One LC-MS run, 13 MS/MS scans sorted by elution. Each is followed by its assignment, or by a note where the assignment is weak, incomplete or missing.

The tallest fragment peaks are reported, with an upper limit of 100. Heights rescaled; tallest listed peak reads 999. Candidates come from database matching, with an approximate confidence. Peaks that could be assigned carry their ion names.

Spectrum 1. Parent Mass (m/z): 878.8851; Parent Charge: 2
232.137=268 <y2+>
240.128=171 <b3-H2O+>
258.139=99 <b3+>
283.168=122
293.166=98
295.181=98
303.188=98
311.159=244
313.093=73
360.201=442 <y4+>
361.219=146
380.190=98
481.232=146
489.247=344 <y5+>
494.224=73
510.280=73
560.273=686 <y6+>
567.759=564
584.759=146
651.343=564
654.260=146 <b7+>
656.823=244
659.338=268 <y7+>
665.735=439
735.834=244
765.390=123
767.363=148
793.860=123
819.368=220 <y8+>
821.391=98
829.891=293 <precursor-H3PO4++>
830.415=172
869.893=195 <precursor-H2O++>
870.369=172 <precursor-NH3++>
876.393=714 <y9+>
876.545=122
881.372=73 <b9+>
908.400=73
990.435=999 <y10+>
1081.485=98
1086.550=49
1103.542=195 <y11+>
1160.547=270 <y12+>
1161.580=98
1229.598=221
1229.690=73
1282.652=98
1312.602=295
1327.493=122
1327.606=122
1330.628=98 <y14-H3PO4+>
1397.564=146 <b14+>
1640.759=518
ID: GISAT[Phospho]SGINGC[Carbamidomethyl]VAEGAGR [possible] or GISATS[Phospho]GINGC[Carbamidomethyl]VAEGAGR [possible]
Measured neutral mass: 1755.756 Da

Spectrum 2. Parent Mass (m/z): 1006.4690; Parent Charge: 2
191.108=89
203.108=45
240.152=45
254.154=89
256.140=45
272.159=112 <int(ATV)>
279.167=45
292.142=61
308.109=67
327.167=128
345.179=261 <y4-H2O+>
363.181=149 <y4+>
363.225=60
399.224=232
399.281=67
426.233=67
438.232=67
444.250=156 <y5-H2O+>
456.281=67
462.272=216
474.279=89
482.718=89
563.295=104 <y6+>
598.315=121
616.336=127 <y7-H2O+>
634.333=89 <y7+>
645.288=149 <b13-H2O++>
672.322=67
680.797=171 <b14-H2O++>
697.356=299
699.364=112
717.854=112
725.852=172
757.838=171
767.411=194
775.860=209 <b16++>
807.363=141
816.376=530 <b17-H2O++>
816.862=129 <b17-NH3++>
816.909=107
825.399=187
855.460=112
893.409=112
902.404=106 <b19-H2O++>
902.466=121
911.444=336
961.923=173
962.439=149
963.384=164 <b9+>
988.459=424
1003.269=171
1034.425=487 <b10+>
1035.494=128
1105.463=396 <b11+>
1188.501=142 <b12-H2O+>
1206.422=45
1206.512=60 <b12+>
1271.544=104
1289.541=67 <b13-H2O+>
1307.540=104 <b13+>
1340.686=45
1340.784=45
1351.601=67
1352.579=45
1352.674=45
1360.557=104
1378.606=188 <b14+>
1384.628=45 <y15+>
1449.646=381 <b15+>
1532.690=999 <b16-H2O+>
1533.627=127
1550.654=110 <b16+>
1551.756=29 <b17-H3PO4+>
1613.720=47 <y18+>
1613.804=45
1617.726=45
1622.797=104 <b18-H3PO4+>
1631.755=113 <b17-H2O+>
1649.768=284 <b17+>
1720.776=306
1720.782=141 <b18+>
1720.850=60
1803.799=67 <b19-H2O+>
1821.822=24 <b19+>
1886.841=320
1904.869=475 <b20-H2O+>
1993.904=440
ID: REIGGDS[Phospho]PAAATTAATVATTA [confident]
Mods: phosphorylation on S7
Elemental formula: C79H135N24O35P
Explained intensity: 50%
Measured neutral mass: 2010.923 Da
Order not fixed by the main ion series: R1-I3, G4-D6, S7-A9, T20-A21

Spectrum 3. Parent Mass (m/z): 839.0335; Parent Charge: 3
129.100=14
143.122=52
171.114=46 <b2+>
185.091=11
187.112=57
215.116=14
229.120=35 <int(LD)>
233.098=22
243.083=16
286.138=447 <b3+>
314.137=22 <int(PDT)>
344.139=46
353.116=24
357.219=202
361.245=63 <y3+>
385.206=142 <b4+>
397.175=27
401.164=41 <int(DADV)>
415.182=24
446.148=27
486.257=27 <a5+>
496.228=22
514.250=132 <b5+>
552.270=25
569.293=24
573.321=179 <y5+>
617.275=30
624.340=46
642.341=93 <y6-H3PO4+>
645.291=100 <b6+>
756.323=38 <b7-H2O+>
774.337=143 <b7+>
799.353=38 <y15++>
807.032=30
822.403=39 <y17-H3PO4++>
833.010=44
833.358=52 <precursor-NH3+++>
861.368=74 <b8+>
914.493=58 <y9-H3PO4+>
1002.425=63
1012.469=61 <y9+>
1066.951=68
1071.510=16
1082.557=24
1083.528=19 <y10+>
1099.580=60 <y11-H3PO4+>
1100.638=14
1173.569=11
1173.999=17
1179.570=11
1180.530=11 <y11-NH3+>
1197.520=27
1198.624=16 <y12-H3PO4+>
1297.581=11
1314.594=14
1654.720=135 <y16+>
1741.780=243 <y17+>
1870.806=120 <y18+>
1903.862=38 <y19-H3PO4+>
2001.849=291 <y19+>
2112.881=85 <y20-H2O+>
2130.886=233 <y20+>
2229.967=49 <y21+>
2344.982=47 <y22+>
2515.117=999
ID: GLDVEMESGDADVNAGSKS[Phospho]PDTLK [probable] or GLDVEMESGDADVNAGS[Phospho]KSPDTLK [unlikely]
Mods: phosphorylation on S19
Elemental formula: C99H164N27O45PS
Explained intensity: 61%
Measured neutral mass: 2514.079 Da
Order not fixed by the main ion series: G1-L2, D10-N14, G16-S19, P20-D21, T22-K24

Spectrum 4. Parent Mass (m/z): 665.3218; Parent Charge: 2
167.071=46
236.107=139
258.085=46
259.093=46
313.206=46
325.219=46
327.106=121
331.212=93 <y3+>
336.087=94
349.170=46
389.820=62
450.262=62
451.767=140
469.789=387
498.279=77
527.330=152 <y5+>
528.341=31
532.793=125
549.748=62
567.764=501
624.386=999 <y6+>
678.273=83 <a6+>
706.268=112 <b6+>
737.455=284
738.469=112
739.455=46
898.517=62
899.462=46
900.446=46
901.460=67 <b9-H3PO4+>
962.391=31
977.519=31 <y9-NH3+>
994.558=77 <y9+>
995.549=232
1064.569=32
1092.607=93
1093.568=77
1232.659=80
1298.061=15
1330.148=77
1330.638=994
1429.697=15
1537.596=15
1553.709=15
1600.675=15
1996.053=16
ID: APS[Phospho]PC[Carbamidomethyl]LPPVGVR [probable]
Mods: phosphorylation on S3 and carbamidomethylation on C5
Elemental formula: C55H93N16O18PS
Explained intensity: 27%
Measured neutral mass: 1328.629 Da
Order not fixed by the main ion series: A1-S3, P4-L6, P8-V9, G10-R12

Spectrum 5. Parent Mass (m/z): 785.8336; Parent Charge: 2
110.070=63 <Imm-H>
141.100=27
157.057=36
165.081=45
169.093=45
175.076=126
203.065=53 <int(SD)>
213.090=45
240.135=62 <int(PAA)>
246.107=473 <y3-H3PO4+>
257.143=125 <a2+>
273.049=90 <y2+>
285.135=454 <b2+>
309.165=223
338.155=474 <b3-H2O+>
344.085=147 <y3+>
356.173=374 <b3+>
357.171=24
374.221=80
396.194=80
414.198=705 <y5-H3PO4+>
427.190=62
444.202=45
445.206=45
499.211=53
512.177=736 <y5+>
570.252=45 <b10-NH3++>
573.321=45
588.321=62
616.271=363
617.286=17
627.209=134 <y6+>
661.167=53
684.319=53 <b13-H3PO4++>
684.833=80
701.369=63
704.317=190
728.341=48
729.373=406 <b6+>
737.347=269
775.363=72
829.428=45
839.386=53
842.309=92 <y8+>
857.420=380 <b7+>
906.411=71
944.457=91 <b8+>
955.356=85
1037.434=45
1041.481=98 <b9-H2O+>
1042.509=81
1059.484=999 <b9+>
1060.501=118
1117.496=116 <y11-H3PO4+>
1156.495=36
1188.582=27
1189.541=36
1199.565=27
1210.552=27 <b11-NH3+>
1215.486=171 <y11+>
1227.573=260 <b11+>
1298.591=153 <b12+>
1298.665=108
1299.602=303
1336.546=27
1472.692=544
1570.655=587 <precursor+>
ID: HFAPYLQSDPAAS[Phospho]S [confident]
Mods: phosphorylation on S13
Elemental formula: C67H96N17O25P
Explained intensity: 66%
Measured neutral mass: 1569.653 Da
Order not fixed by the main ion series: H1-F2, P4-L6, P10-A11, S13-S14

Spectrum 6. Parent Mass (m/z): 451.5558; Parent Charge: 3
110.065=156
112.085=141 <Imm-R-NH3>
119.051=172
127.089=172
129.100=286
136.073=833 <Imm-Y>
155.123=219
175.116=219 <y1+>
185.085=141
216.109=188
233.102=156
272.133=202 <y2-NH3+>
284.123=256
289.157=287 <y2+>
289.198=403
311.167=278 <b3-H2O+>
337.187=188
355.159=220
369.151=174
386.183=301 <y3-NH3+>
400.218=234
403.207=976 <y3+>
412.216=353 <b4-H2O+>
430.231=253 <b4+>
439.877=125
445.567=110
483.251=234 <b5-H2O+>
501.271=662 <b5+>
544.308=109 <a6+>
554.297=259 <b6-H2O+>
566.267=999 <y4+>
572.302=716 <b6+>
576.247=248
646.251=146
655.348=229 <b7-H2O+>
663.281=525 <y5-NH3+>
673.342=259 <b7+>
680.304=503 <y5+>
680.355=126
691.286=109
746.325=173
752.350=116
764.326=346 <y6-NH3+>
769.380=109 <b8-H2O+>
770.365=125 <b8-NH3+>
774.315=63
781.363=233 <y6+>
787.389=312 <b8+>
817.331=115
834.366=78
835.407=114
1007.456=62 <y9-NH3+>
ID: KAETAATNYNNR [confident]
Mods: none
Elemental formula: C55H89N19O21
Explained intensity: 68%
Measured neutral mass: 1351.646 Da
Order not fixed by the main ion series: K1-T4

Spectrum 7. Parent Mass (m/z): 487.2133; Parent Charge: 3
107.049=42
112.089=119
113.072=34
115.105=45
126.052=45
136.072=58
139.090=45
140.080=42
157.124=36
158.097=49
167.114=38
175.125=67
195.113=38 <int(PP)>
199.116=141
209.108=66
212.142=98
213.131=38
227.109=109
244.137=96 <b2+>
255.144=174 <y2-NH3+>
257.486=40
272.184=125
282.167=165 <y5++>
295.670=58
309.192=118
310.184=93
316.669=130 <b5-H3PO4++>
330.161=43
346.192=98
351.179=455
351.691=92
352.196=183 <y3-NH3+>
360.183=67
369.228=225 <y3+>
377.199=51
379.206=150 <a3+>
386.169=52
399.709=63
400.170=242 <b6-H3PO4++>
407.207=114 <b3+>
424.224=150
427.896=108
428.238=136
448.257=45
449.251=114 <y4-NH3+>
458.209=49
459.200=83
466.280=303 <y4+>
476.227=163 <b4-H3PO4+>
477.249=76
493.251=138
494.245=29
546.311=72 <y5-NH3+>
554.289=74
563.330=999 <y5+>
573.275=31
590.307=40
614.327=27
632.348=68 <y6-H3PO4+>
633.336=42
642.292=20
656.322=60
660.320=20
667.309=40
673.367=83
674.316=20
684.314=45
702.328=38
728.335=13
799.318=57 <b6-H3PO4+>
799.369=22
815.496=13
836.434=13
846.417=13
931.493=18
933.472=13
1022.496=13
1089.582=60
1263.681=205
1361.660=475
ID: RSYS[Phospho]RS[Phospho]PPPPR [probable]
Mods: phosphorylation on S4 and phosphorylation on S6
Elemental formula: C56H92N20O22P2
Explained intensity: 41%
Measured neutral mass: 1458.618 Da
Order not fixed by the main ion series: R1-S2, S4-S6, P9-R11

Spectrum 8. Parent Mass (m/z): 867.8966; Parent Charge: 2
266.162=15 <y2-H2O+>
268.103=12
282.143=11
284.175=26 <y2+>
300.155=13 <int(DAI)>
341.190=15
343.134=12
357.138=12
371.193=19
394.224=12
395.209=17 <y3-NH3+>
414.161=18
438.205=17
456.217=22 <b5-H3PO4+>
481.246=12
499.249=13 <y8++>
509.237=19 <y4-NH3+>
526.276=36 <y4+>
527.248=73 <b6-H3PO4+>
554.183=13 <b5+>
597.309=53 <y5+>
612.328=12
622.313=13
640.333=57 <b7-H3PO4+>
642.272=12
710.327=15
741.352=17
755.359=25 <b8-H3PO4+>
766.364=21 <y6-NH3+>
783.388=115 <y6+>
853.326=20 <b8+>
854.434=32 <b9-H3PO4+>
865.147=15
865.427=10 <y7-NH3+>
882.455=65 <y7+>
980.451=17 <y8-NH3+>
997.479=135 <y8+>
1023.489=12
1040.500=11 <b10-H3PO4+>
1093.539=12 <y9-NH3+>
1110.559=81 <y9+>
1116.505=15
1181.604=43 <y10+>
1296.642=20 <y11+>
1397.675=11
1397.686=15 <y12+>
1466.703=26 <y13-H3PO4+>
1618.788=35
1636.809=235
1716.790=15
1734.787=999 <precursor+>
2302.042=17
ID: IGS[Phospho]TDAIDVWANQHK [probable]
Mods: phosphorylation on S3
Elemental formula: C72H112N21O27P
Explained intensity: 78%
Measured neutral mass: 1733.779 Da
Order not fixed by the main ion series: I1-S3, N12-Q13, H14-K15

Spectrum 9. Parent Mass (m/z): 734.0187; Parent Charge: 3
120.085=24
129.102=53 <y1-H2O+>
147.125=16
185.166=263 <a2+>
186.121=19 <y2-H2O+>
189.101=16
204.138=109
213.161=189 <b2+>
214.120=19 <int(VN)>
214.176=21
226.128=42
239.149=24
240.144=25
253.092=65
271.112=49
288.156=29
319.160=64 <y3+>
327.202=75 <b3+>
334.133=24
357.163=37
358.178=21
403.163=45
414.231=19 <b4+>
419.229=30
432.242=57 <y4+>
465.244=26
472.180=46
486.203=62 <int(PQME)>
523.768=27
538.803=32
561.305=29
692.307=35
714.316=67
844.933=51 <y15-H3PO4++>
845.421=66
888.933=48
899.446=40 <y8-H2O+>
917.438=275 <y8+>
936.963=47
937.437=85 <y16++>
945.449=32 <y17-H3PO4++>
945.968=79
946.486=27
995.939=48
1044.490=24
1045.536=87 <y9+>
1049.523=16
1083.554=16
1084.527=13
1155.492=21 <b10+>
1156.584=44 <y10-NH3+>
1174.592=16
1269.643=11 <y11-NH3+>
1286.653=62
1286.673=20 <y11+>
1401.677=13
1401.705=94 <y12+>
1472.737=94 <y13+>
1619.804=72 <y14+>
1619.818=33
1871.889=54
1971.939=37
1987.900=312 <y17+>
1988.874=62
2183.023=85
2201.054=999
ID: LVNSS[Phospho]FADLQKPQMELDGK [likely] or LVNS[Phospho]SFADLQKPQMELDGK [unlikely]
Measured neutral mass: 2199.034 Da

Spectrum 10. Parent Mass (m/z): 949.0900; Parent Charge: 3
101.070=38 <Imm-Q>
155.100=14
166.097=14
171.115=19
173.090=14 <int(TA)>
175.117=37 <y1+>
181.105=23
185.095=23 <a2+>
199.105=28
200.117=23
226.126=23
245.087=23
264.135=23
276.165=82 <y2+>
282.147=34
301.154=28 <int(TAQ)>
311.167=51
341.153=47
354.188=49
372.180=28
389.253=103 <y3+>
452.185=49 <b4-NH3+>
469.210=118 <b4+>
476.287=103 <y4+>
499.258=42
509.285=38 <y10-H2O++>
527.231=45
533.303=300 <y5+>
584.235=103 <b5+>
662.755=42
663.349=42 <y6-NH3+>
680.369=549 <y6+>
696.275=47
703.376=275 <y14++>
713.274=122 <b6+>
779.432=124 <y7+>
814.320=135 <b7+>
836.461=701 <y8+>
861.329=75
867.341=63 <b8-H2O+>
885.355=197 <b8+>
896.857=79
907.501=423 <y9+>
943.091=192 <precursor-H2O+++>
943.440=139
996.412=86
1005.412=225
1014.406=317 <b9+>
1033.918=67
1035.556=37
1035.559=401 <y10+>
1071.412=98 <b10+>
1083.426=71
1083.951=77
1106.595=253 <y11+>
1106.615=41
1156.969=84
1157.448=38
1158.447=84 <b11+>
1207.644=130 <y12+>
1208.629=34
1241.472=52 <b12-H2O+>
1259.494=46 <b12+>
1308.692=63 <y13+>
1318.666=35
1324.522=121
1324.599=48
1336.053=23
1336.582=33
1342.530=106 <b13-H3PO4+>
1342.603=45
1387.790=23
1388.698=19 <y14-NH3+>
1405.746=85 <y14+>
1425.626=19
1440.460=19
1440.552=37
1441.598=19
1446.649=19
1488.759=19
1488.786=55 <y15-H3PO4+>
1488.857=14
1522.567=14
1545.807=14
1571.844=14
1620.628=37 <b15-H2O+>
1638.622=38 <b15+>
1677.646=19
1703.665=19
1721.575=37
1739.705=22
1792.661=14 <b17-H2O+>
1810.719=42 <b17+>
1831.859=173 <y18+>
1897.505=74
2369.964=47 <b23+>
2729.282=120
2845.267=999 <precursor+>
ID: DPQQDETAEGSTT[Phospho]PTTAQAGVFGSLTR [probable]
Mods: phosphorylation on T13
Elemental formula: C114H182N33O50P
Explained intensity: 74%
Measured neutral mass: 2844.248 Da
Order not fixed by the main ion series: D1-Q4

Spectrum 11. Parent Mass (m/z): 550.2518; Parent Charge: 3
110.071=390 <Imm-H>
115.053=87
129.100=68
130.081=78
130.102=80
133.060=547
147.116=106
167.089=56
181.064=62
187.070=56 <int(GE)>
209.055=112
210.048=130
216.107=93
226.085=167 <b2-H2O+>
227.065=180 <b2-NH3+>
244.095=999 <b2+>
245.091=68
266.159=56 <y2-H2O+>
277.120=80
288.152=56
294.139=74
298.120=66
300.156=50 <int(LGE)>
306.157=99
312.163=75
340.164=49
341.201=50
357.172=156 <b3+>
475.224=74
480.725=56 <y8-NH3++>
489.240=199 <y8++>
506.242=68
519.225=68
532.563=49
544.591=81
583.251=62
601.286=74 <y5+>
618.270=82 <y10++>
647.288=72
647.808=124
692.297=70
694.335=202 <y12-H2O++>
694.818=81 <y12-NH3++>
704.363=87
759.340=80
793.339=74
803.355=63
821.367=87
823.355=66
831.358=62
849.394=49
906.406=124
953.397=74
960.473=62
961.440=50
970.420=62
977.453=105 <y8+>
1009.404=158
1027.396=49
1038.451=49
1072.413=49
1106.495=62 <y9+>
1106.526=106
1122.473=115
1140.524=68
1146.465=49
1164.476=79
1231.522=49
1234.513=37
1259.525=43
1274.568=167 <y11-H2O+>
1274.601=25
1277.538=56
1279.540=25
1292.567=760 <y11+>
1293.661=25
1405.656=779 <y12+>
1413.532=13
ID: DQLGEEGYREMGHK [probable]
Mods: none
Elemental formula: C68H105N21O25S
Explained intensity: 50%
Measured neutral mass: 1647.734 Da
Order not fixed by the main ion series: D1-Q2, G7-R9, E10-K14

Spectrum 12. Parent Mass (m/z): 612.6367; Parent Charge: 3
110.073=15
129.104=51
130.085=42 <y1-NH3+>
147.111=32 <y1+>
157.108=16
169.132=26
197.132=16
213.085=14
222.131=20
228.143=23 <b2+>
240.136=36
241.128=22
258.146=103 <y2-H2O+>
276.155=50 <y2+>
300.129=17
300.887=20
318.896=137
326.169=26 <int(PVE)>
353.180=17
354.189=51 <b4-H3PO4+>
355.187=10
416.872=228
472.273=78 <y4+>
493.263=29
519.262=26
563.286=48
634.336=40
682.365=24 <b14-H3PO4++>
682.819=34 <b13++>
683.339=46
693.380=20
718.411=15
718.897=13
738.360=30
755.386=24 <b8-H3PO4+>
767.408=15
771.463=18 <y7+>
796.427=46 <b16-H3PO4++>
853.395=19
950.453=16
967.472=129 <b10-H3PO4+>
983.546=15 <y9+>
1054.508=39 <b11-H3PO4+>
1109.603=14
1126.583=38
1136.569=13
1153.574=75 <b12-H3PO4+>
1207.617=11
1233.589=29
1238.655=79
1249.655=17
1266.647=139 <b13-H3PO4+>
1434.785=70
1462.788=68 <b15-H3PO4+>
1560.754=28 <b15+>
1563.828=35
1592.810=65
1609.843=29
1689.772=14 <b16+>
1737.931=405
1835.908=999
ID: RAGS[Phospho]GSTRPDSVLPVEK [likely] or RAGSGS[Phospho]TRPDSVLPVEK [unlikely] or RAGSGST[Phospho]RPDSVLPVEK [unlikely]
Measured neutral mass: 1834.888 Da

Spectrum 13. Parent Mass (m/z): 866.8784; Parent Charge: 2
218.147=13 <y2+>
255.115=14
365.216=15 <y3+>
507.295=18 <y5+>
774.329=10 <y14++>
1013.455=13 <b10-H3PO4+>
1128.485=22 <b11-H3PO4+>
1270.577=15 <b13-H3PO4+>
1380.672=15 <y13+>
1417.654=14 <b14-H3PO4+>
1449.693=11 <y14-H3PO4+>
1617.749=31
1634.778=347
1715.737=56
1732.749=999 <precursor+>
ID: NAS[Phospho]ATSLRDDDAAFAK [likely] or NASATS[Phospho]LRDDDAAFAK [unlikely]
Measured neutral mass: 1731.742 Da

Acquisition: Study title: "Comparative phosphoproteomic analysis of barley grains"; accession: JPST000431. Sample details: organism: Hordeum vulgare; material: seed embryo; extract: phosphopeptide enrichment (HAMMOC). Digestion: trypsin. The experiment used TripleTOF 5600 as its mass spectrometer.